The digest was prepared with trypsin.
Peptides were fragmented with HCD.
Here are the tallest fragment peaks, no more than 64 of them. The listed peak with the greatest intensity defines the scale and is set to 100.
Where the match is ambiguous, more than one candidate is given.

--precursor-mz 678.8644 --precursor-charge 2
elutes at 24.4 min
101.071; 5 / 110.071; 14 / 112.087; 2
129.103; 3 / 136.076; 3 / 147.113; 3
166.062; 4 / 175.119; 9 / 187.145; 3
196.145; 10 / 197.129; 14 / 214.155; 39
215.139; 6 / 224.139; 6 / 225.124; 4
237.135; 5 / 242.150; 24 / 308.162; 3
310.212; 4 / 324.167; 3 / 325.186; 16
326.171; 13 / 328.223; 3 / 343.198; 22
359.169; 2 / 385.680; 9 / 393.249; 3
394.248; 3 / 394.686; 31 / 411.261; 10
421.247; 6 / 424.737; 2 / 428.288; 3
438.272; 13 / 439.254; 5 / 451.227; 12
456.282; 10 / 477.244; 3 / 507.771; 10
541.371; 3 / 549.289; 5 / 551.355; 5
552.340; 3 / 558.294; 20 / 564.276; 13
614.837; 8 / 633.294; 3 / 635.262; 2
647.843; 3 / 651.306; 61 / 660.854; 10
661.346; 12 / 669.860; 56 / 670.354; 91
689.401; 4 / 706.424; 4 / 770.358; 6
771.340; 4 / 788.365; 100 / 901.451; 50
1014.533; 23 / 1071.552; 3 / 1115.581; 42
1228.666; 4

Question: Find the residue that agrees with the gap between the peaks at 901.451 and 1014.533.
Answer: Here the gap is 113.082, a match for leucine or isoleucine (L/I) with its residue mass of 113.084.

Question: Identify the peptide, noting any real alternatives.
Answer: QLTLLHSSTNSR
Estimated probability: 0.99

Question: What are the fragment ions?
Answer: 101.071 [a1], 110.071 [Imm-H], 112.087 [Imm-R-NH3], 175.119 [y1], 187.145 [internal LT-CO], 197.129 [internal LT-H2O], 214.155 [a2], 215.139 [internal LT], 224.139 [b2-H2O], 225.124 [b2-NH3], 242.150 [b2], 310.212 [internal LTL-H2O], 325.186 [b3-H2O], 326.171 [b3-NH3], 328.223 [internal LTL], 343.198 [b3], 359.169 [y3-NH3], 385.680 [y7-H2O^2+], 394.686 [y7^2+], 428.288 [a4], 438.272 [b4-H2O], 439.254 [b4-NH3], 451.227 [y8^2+], 456.282 [b4], 477.244 [y4], 507.771 [y9^2+], 549.289 [y10-H2O^2+], 551.355 [b5-H2O], 552.340 [b5-NH3], 558.294 [y10^2+], 564.276 [y5], 614.837 [y11^2+], 633.294 [y6-H2O], 651.306 [y6], 669.860 [precursor-H2O^2+], 670.354 [precursor-NH3^2+], 689.401 [b6-NH3], 706.424 [b6], 770.358 [y7-H2O], 771.340 [y7-NH3], 788.365 [y7], 901.451 [y8], 1014.533 [y9], 1115.581 [y10], 1228.666 [y11]

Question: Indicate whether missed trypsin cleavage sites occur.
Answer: None.

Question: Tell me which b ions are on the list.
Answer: b2, b3, b4 and b6.

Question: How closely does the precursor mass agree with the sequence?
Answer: Theory gives m/z 678.8651; the error is then -1.1 ppm.